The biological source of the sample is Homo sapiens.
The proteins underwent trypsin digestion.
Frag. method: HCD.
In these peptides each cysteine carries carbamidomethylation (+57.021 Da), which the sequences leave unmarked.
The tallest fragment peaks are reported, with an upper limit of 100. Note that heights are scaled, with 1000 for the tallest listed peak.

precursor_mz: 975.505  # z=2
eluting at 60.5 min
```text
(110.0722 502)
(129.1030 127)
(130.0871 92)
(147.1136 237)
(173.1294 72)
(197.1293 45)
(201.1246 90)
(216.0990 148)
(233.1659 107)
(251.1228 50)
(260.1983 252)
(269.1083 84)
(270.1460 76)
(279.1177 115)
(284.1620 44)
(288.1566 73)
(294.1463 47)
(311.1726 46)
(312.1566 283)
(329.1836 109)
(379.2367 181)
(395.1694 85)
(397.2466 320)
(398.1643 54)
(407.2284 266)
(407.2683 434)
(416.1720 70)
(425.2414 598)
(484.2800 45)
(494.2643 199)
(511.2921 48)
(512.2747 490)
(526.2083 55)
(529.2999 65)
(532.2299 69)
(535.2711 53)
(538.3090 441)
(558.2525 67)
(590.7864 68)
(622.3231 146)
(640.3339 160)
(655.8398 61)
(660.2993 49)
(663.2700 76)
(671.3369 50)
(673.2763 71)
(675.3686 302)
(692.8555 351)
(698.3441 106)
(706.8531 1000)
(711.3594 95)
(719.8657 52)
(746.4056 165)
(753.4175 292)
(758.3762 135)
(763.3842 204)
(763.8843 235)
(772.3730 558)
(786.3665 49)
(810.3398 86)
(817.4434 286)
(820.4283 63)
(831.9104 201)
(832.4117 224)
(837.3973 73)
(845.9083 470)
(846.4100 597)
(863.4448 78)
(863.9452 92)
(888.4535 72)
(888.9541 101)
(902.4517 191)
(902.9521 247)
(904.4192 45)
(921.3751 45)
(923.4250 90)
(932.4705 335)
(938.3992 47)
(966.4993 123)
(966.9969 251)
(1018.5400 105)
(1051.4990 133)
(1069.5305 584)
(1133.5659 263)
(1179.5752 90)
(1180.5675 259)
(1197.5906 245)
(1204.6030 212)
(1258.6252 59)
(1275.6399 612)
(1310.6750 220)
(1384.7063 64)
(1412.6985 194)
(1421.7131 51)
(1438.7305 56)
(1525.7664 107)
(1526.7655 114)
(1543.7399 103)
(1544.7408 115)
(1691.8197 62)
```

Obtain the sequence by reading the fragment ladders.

The precursor's neutral mass is 1948.995 Da, given m/z 975.505 and charge 2+.

y-ion ladder, read starting at the C-terminus, from H2O plus a proton (19.018):
y1 147.1136: +128.0958 = K
y2 260.1983: +113.0847 = L/I
y3 407.2683: +147.0700 = F
y4 538.3090: +131.0407 = M
y5 675.3686: +137.0596 = H
y6 746.4056: +71.0370 = A
y7 817.4434: +71.0378 = A
y8 932.4705: +115.0271 = D
y9 1069.5305: +137.0600 = H
y10 1197.5906: +128.0601 = Q
y11 1310.6750: +113.0844 = L/I
y12 1438.7305: +128.0555 = Q
y13 1525.7664: +87.0359 = S
The whole peptide (MH+) lies 424.24 above the last y ion, matching an unread stretch

Series: b; read from: N-terminus; start: a proton (1.007):
b? 312.1566: +311.1493 = an unread stretch
b? 425.2414: +113.0848 = L/I
b? 512.2747: +87.0333 = S
b? 640.3339: +128.0592 = Q
b? 753.4175: +113.0836 = L/I
b? 1018.5400: +265.1225 = maybe H + Q; order not shown
b? 1133.5659: +115.0259 = D
b? 1204.6030: +71.0371 = A
b? 1275.6399: +71.0369 = A
b? 1412.6985: +137.0586 = H
b? 1543.7399: +131.0414 = M
Delta mass, final b ion to full peptide (MH+ minus water): 388.25 = an unread stretch

Together the steps give [gap 311.1493]LSQLQHDAAHMFLK, with each open stretch written as its mass. L = Leu or Ile.

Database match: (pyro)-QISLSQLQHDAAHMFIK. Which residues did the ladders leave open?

311.1493 Da is (pyro)-QIS, whose residues add up to 311.148.
Calculated mass 1948.983 Da; observed 1948.995 Da.

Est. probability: 0.99
Peak assignments: 147.1136: y1 | 260.1983: y2 | 407.2683: y3 | 538.3090: y4 | 675.3686: y5 | 746.4056: y6 | 817.4434: y7 | 932.4705: y8 | 1069.5305: y9 | 535.2711: y9^2 | 1197.5906: y10 | 1310.6750: y11 | 655.8398: y11^2 | 1438.7305: y12 | 719.8657: y12^2 | 1525.7664: y13 | 763.3842: y13^2 | 863.4448: y15^2 | 312.1566: b3 | 425.2414: b4 | 512.2747: b5 | 640.3339: b6 | 753.4175: b7 | 1018.5400: b9 | 1133.5659: b10 | 1204.6030: b11 | 1275.6399: b12 | 1412.6985: b13 | 706.8531: b13^2 | 1543.7399: b14 | 772.3730: b14^2 | 845.9083: b15^2 | 902.4517: b16^2 | 129.1030: y1-H2O | 130.0871: y1-NH3 | 1179.5752: y10-H2O | 1180.5675: y10-NH3 | 590.7864: y10-NH3^2 | 1421.7131: y12-NH3 | 711.3594: y12-NH3^2 | 294.1463: b3-H2O | 407.2284: b4-H2O | 494.2643: b5-H2O | 622.3231: b6-H2O | 698.3441: b13-NH3^2 | 837.3973: b15-NH3^2 | 197.1293: a2 | 284.1620: a3 | 397.2466: a4 | 484.2800: a5 | 1384.7063: a13 | 966.4993: precursor-H2O^2 | 966.9969: precursor-NH3^2 | 173.1294: int IS-CO | 201.1246: int IS | 216.0990: int SQ | 251.1228: int MF-CO | 269.1083: int HM | 270.1460: int SLS-H2O | 279.1177: int MF | 288.1566: int SLS | 311.1726: int LSQ-H2O | 329.1836: int LSQ | 395.1694: int HDAA | 110.0722: imm(H) | 763.8843: y13^2 13C | 846.4100: b15^2 13C | 863.9452: y15^2 13C | 902.9521: b16^2 13C | 1526.7655: y13 13C | 1544.7408: b14 13C